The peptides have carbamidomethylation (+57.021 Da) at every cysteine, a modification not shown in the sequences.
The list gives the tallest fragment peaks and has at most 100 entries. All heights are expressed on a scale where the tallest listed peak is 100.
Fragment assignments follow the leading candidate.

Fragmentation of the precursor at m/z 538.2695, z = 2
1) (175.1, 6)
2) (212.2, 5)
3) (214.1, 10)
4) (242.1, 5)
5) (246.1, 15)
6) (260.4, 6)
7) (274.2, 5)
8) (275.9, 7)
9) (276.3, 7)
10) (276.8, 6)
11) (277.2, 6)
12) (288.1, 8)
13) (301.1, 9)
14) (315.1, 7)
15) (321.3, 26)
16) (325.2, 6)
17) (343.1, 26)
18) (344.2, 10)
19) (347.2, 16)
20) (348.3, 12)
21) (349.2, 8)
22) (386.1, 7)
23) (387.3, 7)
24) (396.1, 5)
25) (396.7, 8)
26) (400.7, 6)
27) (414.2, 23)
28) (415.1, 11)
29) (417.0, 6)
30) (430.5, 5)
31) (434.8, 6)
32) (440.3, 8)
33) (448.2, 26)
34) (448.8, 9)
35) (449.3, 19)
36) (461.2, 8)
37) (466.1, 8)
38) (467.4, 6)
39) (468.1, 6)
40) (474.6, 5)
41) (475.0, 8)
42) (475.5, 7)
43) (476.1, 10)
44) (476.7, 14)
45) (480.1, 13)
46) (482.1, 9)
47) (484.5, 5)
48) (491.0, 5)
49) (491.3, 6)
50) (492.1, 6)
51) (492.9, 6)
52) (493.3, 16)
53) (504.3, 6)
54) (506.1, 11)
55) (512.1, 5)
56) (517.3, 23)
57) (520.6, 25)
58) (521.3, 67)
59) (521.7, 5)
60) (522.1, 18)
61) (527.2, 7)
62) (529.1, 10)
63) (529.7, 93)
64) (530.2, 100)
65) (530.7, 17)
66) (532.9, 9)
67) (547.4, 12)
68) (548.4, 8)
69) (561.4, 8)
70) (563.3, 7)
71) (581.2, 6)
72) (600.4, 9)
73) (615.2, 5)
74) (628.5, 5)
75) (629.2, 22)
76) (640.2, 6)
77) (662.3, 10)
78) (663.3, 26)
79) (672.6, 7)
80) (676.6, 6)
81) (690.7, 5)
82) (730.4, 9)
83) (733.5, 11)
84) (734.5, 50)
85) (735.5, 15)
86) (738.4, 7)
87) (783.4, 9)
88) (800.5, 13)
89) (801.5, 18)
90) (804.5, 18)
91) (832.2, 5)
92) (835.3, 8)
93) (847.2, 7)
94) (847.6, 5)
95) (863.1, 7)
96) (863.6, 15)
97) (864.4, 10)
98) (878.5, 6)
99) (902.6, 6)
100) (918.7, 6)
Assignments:
y1 +R 175.1
y2 +T 276.3
y3 +A 347.2
y4 +T 448.2
y5 +V 547.4
y6 +D 662.3
y7 +A 733.5
b3 +GGV 214.1
b4 +E 343.1
b5 +A 414.2
b9 800.5
b4-H2O 325.2
a4 315.1
p-H2O^2 529.7
Ranking:
- GGVEADVTATR, high, 99%
PTMs: none
Formula: C43H74N14O18
Explained intensity: 21%
Backbone bonds with an ion: 8 of 10

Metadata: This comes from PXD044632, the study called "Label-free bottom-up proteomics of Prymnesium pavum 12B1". The sample material stems from Prymnesium parvum. Sample details: strain: 12B1; material: lyophilized cell pellet; extract: tryptic peptides (urea/SDS lysate). The peptides come from proteins digested with trypsin. MS instrument: Orbitrap Fusion | fragmentation: CID. Expect fragment mass errors of up to 0.5 m/z.